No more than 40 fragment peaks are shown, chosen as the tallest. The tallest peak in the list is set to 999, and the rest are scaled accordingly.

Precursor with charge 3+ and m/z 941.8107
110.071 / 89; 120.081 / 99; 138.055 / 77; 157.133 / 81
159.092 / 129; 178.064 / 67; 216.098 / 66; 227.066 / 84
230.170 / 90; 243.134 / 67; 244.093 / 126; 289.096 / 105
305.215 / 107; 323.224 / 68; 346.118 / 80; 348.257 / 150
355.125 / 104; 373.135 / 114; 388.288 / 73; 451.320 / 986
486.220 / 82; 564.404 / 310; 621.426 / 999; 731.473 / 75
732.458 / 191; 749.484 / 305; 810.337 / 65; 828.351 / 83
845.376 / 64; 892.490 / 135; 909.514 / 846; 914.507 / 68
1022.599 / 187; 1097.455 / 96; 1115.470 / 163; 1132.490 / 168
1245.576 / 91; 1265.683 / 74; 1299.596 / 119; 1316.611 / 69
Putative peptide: WNTDNTLGTEIAIEDQIC[Carbamidomethyl]QGLK[TMTpro]
ID confidence: almost certain
Monoisotopic mass: 2822.4081 Da
Precursor mass error: +0.8 ppm
Intensity explained: 84%
Backbone bonds with an ion: 11 of 21
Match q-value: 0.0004
From protein: Non-selective voltage-gated ion channel VDAC2 (Vdac2, P81155)
Position in protein: 87-108
Taxon: Rattus norvegicus
Measured neutral mass: 2822.410 Da
Peaks accounted for: imm W (159.092), int(NT) (216.098), int(EI) (243.134), int(DQ) (244.093), int(C[Carbamidomethyl]Q) (289.096), intact tag (305.215), int(C[Carbamidomethyl]QG) (346.118), int(EDQ-H2O) (355.125), int(EDQ) (373.135), y1 (451.320), int(IEDQ) (486.220), y2 (564.404), y3 (621.426), y4-H2O (731.473), y4-NH3 (732.458), y4 (749.484), b7-NH3 (828.351), b7 (845.376), y5-NH3 (892.490), y5 (909.514), y6 (1022.599), b10-NH3 (1115.470), b10 (1132.490), b11 (1245.576), y8 (1265.683), b12-NH3 (1299.596), b12 (1316.611)

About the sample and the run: The sample comes from Rattus norvegicus. The sample: material: hippocampus; time: young adult (8 weeks old at start); tmt mix: ethanol gavage and water gavage rats; fraction: 17. Digestion protease: trypsin. Mass spectrometer: Q Exactive HF.